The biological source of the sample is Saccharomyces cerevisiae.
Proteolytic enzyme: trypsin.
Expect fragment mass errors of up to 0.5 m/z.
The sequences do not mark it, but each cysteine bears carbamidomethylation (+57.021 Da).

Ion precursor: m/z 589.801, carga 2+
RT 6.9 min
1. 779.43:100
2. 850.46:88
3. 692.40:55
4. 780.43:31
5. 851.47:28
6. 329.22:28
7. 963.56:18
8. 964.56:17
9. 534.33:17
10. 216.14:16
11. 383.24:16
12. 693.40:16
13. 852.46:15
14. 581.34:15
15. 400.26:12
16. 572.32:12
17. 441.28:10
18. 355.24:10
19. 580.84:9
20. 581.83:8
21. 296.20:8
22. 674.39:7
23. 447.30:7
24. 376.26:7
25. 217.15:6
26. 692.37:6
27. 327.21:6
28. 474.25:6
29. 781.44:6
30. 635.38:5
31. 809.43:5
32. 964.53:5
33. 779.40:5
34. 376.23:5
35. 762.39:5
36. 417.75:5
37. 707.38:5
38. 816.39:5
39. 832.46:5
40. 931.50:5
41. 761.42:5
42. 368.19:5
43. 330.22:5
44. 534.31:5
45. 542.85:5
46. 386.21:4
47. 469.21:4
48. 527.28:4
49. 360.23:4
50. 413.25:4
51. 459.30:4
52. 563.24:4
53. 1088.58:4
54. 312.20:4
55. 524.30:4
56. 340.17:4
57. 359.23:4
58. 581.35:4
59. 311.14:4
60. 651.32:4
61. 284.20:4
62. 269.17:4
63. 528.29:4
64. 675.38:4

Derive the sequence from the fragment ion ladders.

In neutral form, the 2+ precursor at m/z 589.801 has a mass of 1177.587 Da.

y series read C-terminus first; origin at water plus a proton (19.018):
y ion 376.26: +357.24 = a stretch that the mass alone does not identify
y ion 447.30: +71.04 = A
y ion 534.33: +87.03 = S
y ion 635.38: +101.05 = T
y ion 692.40: +57.02 = G
y ion 779.43: +87.03 = S
y ion 850.46: +71.03 = A
y ion 963.56: +113.10 = L/I
What is left from the last y ion to MH+: 215.03 = perhaps K/Q + S, or N + T (order unknown)

b ions, from the N-terminus, starting at a proton (1.007):
b2 216.14: +215.13 = perhaps K/Q + S, or N + T (order unknown)
b3 329.22: +113.08 = L/I
b4 400.26: +71.04 = A
b ion 931.50: +531.24 = a stretch that the mass alone does not identify
MH+ minus water minus the last b ion: 229.08 = perhaps D + N, or K/Q + T (order unknown)

Given the precursor mass, the b ion at 931.50 and the y ion at 376.26 break bonds that are 128.16 apart: K/Q

These singly charged ions give only part of the sequence: [215.13]LASGTSA(K/Q)[229.08]. Mass does not tell L from I, so L stands for either.

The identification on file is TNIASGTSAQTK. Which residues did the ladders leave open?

215.13: TN, 215.091 by calculation
229.08: TK, 229.143 by calculation
Total: 1177.594 Da calculated, 1177.587 Da from the precursor.

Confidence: very strong
Fragment annotation: 376.26 y3; 447.30 y4; 534.33 y5; 635.38 y6; 692.40 y7; 779.43 y8; 850.46 y9; 963.56 y10; 216.14 b2; 329.22 b3; 400.26 b4; 931.50 b10; 359.23 y3-NH3; 674.39 y7-H2O; 761.42 y8-H2O; 762.39 y8-NH3; 832.46 y9-H2O; 311.14 b3-H2O; 312.20 b3-NH3; 383.24 b4-NH3; 469.21 b5-H2O; 527.28 b6-NH3; 459.30 a5; 580.84 precursor-H2O^2; 693.40 y7 iso1; 780.43 y8 iso1; 851.47 y9 iso1; 964.53 y10 iso1